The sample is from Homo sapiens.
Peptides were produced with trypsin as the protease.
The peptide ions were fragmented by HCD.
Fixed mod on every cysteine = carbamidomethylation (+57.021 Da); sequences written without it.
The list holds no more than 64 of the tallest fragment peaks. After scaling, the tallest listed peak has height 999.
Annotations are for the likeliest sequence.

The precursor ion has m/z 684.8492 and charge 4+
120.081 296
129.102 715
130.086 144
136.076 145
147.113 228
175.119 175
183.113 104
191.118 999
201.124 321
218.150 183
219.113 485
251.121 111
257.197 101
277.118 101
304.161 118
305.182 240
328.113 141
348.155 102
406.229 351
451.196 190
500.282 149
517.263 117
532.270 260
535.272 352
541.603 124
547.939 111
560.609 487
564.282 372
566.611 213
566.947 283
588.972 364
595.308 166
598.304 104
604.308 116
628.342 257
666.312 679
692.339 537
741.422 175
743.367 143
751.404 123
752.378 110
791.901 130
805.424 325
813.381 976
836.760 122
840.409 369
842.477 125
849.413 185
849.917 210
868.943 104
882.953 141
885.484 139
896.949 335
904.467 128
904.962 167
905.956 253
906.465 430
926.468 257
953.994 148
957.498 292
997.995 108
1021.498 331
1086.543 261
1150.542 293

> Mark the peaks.
y1 +K (147.113); y2 +A (218.150); y3 +S (305.182); y4 +T (406.229); y5 +E (535.272); y6 +M (666.312); y7 +F (813.381); y8 +I (926.468); y15++ (868.943); y16++ +A (904.467); y22+++ (836.760); b13++ (752.378); b15++ +HG (849.413); b15+++ (566.611); b16++ +L (905.956); b16+++ (604.308); b22+++ (840.409); y1-H2O (129.102); y1-NH3 (130.086); y5-H2O (517.263); b13-H2O++ (743.367); b16-H2O++ (896.949); b17-NH3++ (953.994); a2 (201.124); internal EAF (348.155); F immonium (120.081); b15+++ 13C (566.947); b15++ 13C (849.917); y16++ 13C (904.962); b16++ 13C (906.465)

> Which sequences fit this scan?
  EVKKEEGEAFAREHGLIFMETSAK, 99%

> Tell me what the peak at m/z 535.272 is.
The peak at m/z 535.272 is y5: the last 5 residues (ETSAK), charge 1+.

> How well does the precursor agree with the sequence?
The theoretical value, m/z 684.8470, yields a relative error of +3.2 ppm.

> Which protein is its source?
Ras-related protein Rab-2A (RAB2A, P61019), residues 128 to 151.

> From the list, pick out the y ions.
y1, y2, y3, y4, y5, y6, y7, y8, y15, y16 and y22.